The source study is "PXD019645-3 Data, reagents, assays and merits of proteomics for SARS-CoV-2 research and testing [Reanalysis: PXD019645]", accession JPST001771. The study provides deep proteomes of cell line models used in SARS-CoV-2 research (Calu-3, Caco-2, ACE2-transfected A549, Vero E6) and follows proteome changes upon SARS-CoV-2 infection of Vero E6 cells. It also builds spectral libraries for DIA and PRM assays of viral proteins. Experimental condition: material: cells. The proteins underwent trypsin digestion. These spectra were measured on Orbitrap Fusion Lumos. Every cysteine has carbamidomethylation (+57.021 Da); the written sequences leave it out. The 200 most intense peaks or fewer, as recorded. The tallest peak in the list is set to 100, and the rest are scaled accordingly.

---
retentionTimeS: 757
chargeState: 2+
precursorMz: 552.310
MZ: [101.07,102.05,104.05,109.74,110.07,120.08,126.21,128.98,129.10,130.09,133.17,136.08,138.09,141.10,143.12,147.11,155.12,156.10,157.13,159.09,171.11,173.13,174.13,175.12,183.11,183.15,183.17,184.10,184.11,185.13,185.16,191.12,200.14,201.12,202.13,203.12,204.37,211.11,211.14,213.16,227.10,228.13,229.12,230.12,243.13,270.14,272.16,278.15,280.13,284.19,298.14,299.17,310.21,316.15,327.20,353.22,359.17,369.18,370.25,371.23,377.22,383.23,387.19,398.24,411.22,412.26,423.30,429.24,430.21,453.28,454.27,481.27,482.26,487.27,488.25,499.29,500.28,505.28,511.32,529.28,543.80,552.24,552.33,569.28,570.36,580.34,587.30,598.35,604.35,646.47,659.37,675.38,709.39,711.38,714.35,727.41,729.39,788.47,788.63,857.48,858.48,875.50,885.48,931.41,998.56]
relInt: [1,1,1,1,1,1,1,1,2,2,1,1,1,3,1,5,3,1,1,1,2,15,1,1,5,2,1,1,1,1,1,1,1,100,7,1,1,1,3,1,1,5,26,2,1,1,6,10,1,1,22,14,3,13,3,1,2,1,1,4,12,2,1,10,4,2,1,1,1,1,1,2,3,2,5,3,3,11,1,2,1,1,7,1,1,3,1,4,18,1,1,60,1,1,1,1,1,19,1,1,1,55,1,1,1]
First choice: DLSIAVQVMK
Confidence in the match: 99%
Modifications: none
Formula: C48H86N12O15S
Annotation: 201.12: a2, 675.38: y6, 875.50: y8, 229.12: b2, 298.14: b3-H2O, 788.47: y7, 604.35: y5, 299.17: internal-AVQ, 316.15: b3, 377.22: y3, 505.28: y4, 398.24: internal-AVQV, 278.15: y2, 202.13: a2 isotope, 272.16: internal-SIA, 147.11: y1, 488.25: y4-NH3, 228.13: internal-VQ, 411.22: b4-H2O, 371.23: internal-SIAV, 327.20: internal-VQV, 482.26: b5-H2O, 487.27: y4-H2O, 230.12: b2 isotope, 412.26: internal-IAVQ, 359.17: internal-QVM, 129.10: y1-H2O, 130.09: y1-NH3, 171.11: internal-AV, 200.14: internal-VQ-CO, 185.13: internal-IA, 211.11: b2-H2O, 709.39: b7-H2O, 143.12: internal-AV-CO, 101.07: immonium Q, 284.19: internal-IAV, 157.13: internal-IA-CO, 543.80: parent-NH3²⁺, 104.05: immonium M